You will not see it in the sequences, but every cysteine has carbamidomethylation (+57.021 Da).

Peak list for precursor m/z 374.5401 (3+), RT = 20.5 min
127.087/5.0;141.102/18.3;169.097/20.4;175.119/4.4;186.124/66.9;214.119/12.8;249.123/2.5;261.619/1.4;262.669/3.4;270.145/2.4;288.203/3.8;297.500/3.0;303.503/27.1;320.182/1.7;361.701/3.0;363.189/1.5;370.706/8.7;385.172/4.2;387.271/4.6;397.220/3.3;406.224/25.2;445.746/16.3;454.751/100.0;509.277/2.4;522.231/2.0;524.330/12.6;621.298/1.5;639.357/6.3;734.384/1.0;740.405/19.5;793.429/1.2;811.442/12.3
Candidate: NVPATDHVIR (confident, 99%)
Modified residues: none
Monoisotopic mass: 1120.5989 Da
Mass error: -0.4 ppm
Intensity explained: 96%
Bond coverage: 8 of 9
Neutral mass: 1120.598 Da
Order not fixed by the main ion series: N1-V2
Explained peaks:
y8++: 454.751
a2: 186.124
y8+++: 303.503
y7++: 406.224
PA internal: 169.097
y6: 740.405
PA-CO internal: 141.102
y8-H2O++: 445.746
b2: 214.119
y4: 524.330
y7: 811.442
y6++: 370.706
y5: 639.357
y3: 387.271
y1: 175.119
PATD internal: 385.172
y2: 288.203
y4++: 262.669
y7-H2O++: 397.220
y6-H2O++: 361.701
PAT internal: 270.145
PATDH internal: 522.231
y5++: 320.182
PATDHV internal: 621.298
y7-H2O: 793.429

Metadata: Fragmentation = HCD. The sample consists of synthetic peptides.